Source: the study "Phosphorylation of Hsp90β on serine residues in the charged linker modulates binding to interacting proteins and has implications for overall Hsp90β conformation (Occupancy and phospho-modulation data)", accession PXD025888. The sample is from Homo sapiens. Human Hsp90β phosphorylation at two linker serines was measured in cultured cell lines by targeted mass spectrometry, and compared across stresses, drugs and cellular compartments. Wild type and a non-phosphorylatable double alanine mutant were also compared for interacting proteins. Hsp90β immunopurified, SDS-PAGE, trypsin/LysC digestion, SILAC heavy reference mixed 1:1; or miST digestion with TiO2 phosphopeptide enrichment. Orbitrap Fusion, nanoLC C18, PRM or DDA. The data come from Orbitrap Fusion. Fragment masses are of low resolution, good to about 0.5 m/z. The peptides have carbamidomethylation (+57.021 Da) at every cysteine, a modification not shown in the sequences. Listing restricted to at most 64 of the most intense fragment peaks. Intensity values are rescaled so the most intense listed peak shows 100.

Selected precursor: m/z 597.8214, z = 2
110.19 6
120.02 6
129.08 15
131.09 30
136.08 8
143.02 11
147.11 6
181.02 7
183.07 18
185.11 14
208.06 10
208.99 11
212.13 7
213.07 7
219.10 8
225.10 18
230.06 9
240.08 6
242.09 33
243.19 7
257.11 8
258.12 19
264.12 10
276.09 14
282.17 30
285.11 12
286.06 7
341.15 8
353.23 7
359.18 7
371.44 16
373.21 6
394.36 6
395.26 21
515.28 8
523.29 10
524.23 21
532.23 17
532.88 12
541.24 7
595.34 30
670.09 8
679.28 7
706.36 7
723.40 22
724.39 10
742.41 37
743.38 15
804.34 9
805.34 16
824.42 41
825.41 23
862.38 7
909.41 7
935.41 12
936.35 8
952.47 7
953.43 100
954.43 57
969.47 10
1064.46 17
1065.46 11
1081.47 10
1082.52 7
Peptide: IQETQAELPR[+10.0083] - 99%
Mods: a heavy SILAC label on R10
Theoretical neutral mass: 1193.6280 Da
Intensity explained: 51%
Protein match: DNA replication licensing factor MCM6 (MCM6, Q14566)
Taxon: Homo sapiens
Precursor neutral mass: 1193.628 Da
Order taken from the database: none
Assigned peaks: y1 185.11; b2-NH3 225.10; b2 242.09; y2-H2O 264.12; y2 282.17; y3 395.26; y4 524.23; y9++ 541.24; y5 595.34; y6-NH3 706.36; y6 723.40; y6 13C 724.39; y7 824.42; y7 13C 825.41; y8 953.43; y8 13C 954.43; y9-NH3 1064.46; y9-NH3 13C 1065.46; y9 1081.47; y9 13C 1082.52